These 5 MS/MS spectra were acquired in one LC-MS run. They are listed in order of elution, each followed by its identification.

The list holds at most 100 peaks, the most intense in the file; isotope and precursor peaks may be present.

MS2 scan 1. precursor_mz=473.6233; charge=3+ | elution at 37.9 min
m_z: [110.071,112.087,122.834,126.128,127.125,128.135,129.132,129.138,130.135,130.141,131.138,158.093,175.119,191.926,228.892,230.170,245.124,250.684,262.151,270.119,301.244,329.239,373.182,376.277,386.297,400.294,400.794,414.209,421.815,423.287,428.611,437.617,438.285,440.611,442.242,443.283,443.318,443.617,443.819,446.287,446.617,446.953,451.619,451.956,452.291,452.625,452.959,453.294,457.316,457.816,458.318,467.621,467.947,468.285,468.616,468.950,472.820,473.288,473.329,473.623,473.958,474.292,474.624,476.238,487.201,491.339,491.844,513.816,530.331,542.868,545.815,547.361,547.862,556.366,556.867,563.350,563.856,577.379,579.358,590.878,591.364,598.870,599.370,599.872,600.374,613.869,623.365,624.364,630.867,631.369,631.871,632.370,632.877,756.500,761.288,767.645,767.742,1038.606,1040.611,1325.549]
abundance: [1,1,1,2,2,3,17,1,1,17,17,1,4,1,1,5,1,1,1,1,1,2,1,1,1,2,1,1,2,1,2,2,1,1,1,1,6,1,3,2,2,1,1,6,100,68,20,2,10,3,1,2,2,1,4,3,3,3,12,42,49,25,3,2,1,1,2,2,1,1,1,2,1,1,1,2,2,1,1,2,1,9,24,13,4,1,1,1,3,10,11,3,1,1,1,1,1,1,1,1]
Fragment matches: y1 = 175.119, y2 = 262.151, y7²⁺ = 545.815, b1 = 329.239, b3²⁺ = 400.294, b4²⁺ = 457.316, b6²⁺ = 579.358, y1-NH3 = 158.093, y2-NH3 = 245.124, y4-CH4SO = 442.242, y7-CH4SO²⁺ = 513.816, b7-H2O²⁺ = 613.869, a1 = 301.244, p-CH4SO³⁺ = 452.291, p-H2O³⁺ = 467.621, p-NH3³⁺ = 467.947, p³⁺ = 473.623, immonium R-NH3 = 112.087, whole tag = 230.170, reporter = 126.128, reporter = 127.125, reporter = 128.135, reporter = 129.132, reporter = 129.138, reporter = 130.135, reporter = 130.141, reporter = 131.138, b3²⁺ iso1 = 400.794, p-CH4SO³⁺ iso1 = 452.625, p-CH4SO³⁺ iso2 = 452.959, p-CH4SO³⁺ iso3 = 453.294, b4²⁺ iso1 = 457.816, b4²⁺ iso2 = 458.318, p-NH3³⁺ iso1 = 468.285, p³⁺ iso1 = 473.958, p³⁺ iso2 = 474.292, p³⁺ iso3 = 474.624
Possible sequences: {"(tmt)-VLK(tmt)NPM(ox)SR": 0.90}
Precursor error: -0.0 ppm
Backbone bonds with an ion: 5 of 7
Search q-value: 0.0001
Protein: Probable nitronate monooxygenase (BWR10_10110, A0A171J788)
Protein's organism: Lacticaseibacillus rhamnosus

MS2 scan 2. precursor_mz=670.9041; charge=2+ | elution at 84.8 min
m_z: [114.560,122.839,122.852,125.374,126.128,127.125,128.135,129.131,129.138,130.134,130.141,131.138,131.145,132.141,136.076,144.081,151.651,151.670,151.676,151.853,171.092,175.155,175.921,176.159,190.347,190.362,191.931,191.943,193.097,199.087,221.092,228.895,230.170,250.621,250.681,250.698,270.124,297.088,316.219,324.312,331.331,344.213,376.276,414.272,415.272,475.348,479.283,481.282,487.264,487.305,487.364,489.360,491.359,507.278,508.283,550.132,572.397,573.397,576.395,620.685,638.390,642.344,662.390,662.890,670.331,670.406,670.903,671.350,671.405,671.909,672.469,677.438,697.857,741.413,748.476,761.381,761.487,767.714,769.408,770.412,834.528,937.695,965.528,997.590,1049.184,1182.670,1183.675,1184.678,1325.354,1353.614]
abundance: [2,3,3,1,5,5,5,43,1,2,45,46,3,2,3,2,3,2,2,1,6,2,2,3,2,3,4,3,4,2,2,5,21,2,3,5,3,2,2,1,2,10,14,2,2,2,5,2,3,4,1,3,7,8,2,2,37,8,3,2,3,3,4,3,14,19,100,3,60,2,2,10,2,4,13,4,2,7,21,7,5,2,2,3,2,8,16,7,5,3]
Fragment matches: y1 = 376.276, y2 = 475.348, y3 = 572.397, y5 = 834.528, y6 = 997.590, b1 = 344.213, b2 = 507.278, b4 = 769.408, b6 = 965.528, a1 = 316.219, a2 = 479.283, a3 = 642.344, a4 = 741.413, p-NH3²⁺ = 662.390, p²⁺ = 670.903, immonium Y = 136.076, whole tag = 230.170, reporter = 126.128, reporter = 127.125, reporter = 128.135, reporter = 129.131, reporter = 129.138, reporter = 130.134, reporter = 130.141, reporter = 131.138, reporter = 131.145, reporter iso1 = 132.141, b2 iso1 = 508.283, y3 iso1 = 573.397, p-NH3²⁺ iso1 = 662.890, p²⁺ iso1 = 671.405, p²⁺ iso2 = 671.909, b4 iso1 = 770.412
Possible sequences: {"(tmt)-NYYVPVK(tmt)": 0.90}
Precursor error: +2.3 ppm
Backbone bonds with an ion: 5 of 6
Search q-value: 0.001

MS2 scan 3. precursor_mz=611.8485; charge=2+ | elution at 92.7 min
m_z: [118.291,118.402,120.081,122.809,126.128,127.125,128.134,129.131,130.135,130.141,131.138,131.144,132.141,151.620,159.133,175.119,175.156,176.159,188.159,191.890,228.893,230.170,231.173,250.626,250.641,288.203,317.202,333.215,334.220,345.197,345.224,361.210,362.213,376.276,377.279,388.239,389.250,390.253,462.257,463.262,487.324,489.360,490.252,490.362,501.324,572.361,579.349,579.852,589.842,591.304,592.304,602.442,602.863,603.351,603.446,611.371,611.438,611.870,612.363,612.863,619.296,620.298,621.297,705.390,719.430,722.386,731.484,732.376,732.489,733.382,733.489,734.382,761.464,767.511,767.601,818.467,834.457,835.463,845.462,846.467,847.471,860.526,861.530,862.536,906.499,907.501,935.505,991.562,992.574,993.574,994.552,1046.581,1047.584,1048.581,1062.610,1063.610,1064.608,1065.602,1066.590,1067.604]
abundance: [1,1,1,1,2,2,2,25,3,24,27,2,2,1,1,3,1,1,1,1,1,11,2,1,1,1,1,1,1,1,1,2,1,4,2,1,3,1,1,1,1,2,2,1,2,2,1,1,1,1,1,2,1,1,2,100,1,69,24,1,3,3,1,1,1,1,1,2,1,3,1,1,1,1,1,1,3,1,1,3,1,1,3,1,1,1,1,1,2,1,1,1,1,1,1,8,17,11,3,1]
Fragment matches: y1 = 175.119, y2 = 288.203, y3 = 389.250, y6 = 722.386, y8 = 906.499, b1 = 317.202, b2 = 388.239, b3 = 501.324, b4 = 572.361, b5 = 719.430, b6 = 834.457, b7 = 935.505, immonium F = 120.081, whole tag = 230.170, reporter = 126.128, reporter = 127.125, reporter = 128.134, reporter = 129.131, reporter = 130.135, reporter = 130.141, reporter = 131.138, reporter = 131.144, reporter iso1 = 132.141, whole tag iso1 = 231.173, y3 iso1 = 390.253, b6 iso1 = 835.463, y8 iso1 = 907.501
Possible sequences: {"(tmt)-SAIAFDTIR": 0.90}
Precursor error: -7.8 ppm
Backbone bonds with an ion: 8 of 8
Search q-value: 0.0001
Protein: Cysteine--tRNA ligase (cysS, A0AAP8IZH0)
Protein's organism: Lacticaseibacillus rhamnosus

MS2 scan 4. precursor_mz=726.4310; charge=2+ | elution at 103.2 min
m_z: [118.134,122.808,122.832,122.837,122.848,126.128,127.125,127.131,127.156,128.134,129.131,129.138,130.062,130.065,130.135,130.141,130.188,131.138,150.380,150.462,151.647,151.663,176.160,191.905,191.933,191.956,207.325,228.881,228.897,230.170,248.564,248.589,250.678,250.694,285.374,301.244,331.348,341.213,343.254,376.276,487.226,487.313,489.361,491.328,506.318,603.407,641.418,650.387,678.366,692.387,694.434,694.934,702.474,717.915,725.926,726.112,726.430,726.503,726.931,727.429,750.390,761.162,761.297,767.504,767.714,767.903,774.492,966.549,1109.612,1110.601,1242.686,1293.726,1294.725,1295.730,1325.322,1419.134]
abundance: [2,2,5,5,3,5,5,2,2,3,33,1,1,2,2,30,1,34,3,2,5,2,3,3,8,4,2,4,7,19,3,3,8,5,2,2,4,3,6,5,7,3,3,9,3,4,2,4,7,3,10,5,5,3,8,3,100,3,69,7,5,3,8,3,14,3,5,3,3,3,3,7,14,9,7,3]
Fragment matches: y1 = 376.276, y2 = 489.361, y3 = 603.407, y4 = 702.474, y7 = 1109.612, b1 = 343.254, b2 = 506.318, b4 = 750.390, p-NH3²⁺ = 717.915, p²⁺ = 726.430, whole tag = 230.170, reporter = 126.128, reporter = 127.125, reporter = 127.131, reporter = 128.134, reporter = 129.131, reporter = 129.138, reporter = 130.135, reporter = 130.141, reporter = 131.138, p²⁺ iso1 = 726.931, p²⁺ iso2 = 727.429
Possible sequences: {"(tmt)-LYEDVNLK(tmt)": 0.90}
Precursor error: +2.6 ppm
Backbone bonds with an ion: 6 of 7
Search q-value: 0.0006

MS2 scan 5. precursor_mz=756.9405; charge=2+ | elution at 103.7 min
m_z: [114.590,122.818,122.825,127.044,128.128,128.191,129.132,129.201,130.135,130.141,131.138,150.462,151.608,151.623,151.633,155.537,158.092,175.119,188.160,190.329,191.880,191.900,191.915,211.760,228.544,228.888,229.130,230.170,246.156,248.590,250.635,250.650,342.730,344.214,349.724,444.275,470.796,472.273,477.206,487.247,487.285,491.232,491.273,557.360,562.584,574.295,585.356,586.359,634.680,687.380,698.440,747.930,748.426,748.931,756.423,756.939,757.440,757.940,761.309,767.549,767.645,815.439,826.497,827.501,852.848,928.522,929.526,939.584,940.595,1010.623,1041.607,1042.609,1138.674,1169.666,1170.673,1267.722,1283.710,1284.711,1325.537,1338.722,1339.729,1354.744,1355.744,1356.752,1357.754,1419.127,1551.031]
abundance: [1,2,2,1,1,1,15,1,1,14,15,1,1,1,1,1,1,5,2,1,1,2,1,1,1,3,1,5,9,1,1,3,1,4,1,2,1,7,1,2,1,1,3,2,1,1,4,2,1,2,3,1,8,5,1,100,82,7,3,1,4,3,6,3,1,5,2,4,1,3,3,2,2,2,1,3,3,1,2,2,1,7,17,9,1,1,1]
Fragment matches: y1 = 175.119, y2 = 246.156, y5 = 574.295, y6 = 687.380, y7 = 815.439, y8 = 928.522, y9 = 1041.607, y10 = 1169.666, b1 = 344.214, b2 = 472.273, b3 = 585.356, b4 = 698.440, b5 = 826.497, b6 = 939.584, b7 = 1010.623, b8 = 1138.674, b9 = 1267.722, y1-NH3 = 158.092, y2-NH3 = 229.130, a2 = 444.275, a3 = 557.360, p-H2O²⁺ = 747.930, p-NH3²⁺ = 748.426, p²⁺ = 756.939, whole tag = 230.170, reporter = 128.128, reporter = 129.132, reporter = 130.135, reporter = 130.141, reporter = 131.138, b3 iso1 = 586.359, p-NH3²⁺ iso1 = 748.931, p²⁺ iso1 = 757.440, p²⁺ iso2 = 757.940, b5 iso1 = 827.501, y8 iso1 = 929.526, b6 iso1 = 940.595, y9 iso1 = 1042.609, y10 iso1 = 1170.673
Possible sequences: {"(tmt)-NQILQLAQEAR": 0.99}
Precursor error: +2.8 ppm
Backbone bonds with an ion: 10 of 10
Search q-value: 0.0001

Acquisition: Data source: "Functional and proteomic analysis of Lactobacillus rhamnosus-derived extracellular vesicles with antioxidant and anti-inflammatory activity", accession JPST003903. The biological source of the sample is Lacticaseibacillus rhamnosus. Vesicles lysed in 8 M urea, reduced with DTT, alkylated with iodoacetamide, trypsin digested, C18 desalted, TMT 6-plex labelled and pooled; nano-LC on PepMap C18 50 cm, 180 min gradient, Orbitrap Exploris 480. Conditions of this sample: strain: BS-Pro-8 (KCTC 15876BP); material: bacterial vesicles (extracellular vesicles and cell-derived vesicles, pooled); method: TMT 6-plex, nano-LC C18, Orbitrap Exploris 480; tmt channels: extracellular vesicles and cell-derived vesicles. The digestion used trypsin. Fragmented by HCD.